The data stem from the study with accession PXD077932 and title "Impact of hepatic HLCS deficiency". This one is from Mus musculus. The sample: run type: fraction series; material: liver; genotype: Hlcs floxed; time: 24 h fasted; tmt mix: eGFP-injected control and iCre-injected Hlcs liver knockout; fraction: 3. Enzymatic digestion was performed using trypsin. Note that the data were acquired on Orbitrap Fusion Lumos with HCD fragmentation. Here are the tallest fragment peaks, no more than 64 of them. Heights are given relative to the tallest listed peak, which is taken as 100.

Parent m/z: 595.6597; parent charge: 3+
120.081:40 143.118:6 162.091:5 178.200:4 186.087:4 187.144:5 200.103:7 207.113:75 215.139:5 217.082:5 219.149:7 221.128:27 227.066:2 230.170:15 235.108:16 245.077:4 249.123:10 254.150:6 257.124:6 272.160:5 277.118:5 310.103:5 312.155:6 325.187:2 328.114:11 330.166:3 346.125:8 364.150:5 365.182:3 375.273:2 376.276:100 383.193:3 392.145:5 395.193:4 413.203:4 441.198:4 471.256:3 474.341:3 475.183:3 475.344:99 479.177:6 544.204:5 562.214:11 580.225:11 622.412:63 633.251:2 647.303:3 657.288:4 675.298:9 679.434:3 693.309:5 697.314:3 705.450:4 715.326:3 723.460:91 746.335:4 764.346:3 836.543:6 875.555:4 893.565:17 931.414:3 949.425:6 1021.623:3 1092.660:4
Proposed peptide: SFEDTIAQGITFVK[+229.1629] 99%
Modified residues: a TMT 6/10/11-plex tag on K14; Calculated monoisotopic mass: 1783.9559 Da; Precursor mass error: +0.8 ppm; Explained intensity: 90%; From protein: Thioredoxin domain-containing protein 5 (Txndc5, Q91W90); Residues: 316-329; Organism: Mus musculus
Matched peaks: y1 (376.276), y2 (475.344), y4 (723.460), a2 (207.113), y3 (622.412), Imm-F (120.081), int. TF-CO (221.128), y6 (893.565), b2 (235.108), whole tag (230.170), b5-H2O (562.214), int. EDT-H2O (328.114), b5 (580.225), int. TF (249.123), b6-H2O (675.298), int. EDT (346.125), int. AQ (200.103), int. DTI-H2O (312.155), int. AQG (257.124), b4 (479.177), int. GIT-H2O (254.150), y5 (836.543), b9 (949.425), int. FED (392.145), b6 (693.309), b3 (364.150), int. GIT (272.160), int. FE (277.118), int. TI (215.139), int. DT (217.082), int. TI-CO (187.144), y6-H2O (875.555), y8 (1092.660), b7-H2O (746.335), int. QG (186.087), y4-H2O (705.450), int. ED (245.077), b7 (764.346), b9-H2O (931.414), int. DTI (330.166), y7 (1021.623), int. ED-H2O (227.066)